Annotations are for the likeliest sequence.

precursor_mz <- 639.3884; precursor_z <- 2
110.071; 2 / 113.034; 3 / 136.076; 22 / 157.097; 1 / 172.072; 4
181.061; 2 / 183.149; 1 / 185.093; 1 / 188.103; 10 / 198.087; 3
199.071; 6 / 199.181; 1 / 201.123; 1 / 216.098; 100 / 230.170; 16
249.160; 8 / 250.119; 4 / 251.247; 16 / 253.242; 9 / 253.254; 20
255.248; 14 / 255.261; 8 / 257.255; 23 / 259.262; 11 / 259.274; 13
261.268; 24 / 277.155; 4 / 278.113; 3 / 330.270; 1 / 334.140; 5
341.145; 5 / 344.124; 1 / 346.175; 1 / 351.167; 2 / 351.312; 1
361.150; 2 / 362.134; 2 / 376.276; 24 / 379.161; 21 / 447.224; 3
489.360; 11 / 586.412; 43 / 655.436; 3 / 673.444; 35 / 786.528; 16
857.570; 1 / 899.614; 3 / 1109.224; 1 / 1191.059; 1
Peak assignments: [(136.076, "imm Y"), (157.097, "internal-SP-CO"), (185.093, "internal-SP"), (188.103, "a2"), (198.087, "b2-H2O"), (199.071, "b2-NH3"), (201.123, "internal-IS"), (216.098, "b2"), (230.170, "whole tag"), (249.160, "internal-YI-CO"), (250.119, "internal-NY-CO"), (277.155, "internal-YI"), (278.113, "internal-NY"), (351.167, "a3"), (361.150, "b3-H2O"), (362.134, "b3-NH3"), (376.276, "y1"), (379.161, "b3"), (489.360, "y2"), (586.412, "y3"), (655.436, "y4-H2O"), (673.444, "y4"), (786.528, "y5"), (899.614, "y6")]
Match: TNYIISPLK[TMT6plex] 0.99
PTMs: a TMT 6/10/11-plex tag on K9
Matched intensity: 66%
Measured neutral mass: 1276.762 Da
Order not shown by the fragments: T1-N2

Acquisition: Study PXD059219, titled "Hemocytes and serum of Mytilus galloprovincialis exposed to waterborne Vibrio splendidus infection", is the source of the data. Sampled organism(s): Mytilus galloprovincialis. Enzymatic digestion was performed using trypsin. Analysis was carried out on LTQ Orbitrap Elite.